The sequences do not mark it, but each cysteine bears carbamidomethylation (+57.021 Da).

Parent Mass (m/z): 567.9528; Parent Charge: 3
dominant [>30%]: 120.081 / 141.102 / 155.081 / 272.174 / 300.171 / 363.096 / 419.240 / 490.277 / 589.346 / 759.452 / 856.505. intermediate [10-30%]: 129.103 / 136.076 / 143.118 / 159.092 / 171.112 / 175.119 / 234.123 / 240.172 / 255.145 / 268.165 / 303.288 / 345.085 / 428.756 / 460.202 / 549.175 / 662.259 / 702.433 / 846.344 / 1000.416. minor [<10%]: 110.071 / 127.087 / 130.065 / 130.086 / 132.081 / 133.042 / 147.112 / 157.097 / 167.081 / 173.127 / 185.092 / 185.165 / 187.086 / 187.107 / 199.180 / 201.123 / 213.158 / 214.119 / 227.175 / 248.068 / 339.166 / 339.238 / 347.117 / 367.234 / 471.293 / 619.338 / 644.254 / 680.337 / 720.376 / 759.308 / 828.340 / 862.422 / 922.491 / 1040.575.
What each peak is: 175.119 [y1+ +R], 272.174 [y2+ +P], 419.240 [y3+ +F], 490.277 [y4+ +A], 589.346 [y5+ +V], 702.433 [y6+ +I], 759.452 [y7+ +G], 856.505 [y8+ +P], 428.756 [y8++], 300.171 [b2+ +IW], 460.202 [b3+ +C], 662.259 [b5+ +SD], 759.308 [b6+ +P], 846.344 [b7+ +S], 1000.416 [b9+ +PG], 255.145 [y2-NH3+], 644.254 [b5-H2O+], 828.340 [b7-H2O+], 127.087 [int PG-CO], 143.118 [int GI-CO], 155.081 [int PG], 157.097 [int PS-CO], 167.081 [int PS-H2O], 171.112 [int GI], 185.092 [int PS], 185.165 [int IV-CO], 213.158 [int IV], 248.068 [int CS], 268.165 [int PGI], 339.166 [int PSPG], 345.085 [int CSD-H2O], 347.117 [int WC], 363.096 [int CSD], 367.234 [int PGIV], 549.175 [int WCSD], 120.081 [imm(F)], 133.042 [imm(C(cam))], 159.092 [imm(W)]
Candidate sequences:
1. IWCSDPSPGIVAFPR (0.99)
Formula: C78H116N20O21S; Theoretical neutral mass: 1700.8345 Da; Source protein: BDNF/NT-3 growth factors receptor (NTRK2, Q16620); Taxon: Homo sapiens; Neutral mass: 1700.837 Da; Order not shown by the fragments: I1-W2, S4-D5

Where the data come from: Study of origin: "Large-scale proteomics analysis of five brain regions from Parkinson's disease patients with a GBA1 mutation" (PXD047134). The biological source of the sample is Homo sapiens. Sample conditions: material: brain tissue; clinical group: idiopathic Parkinson's disease. Cleavage enzyme: trypsin. MS instrument: Q Exactive HF | fragmentation: HCD.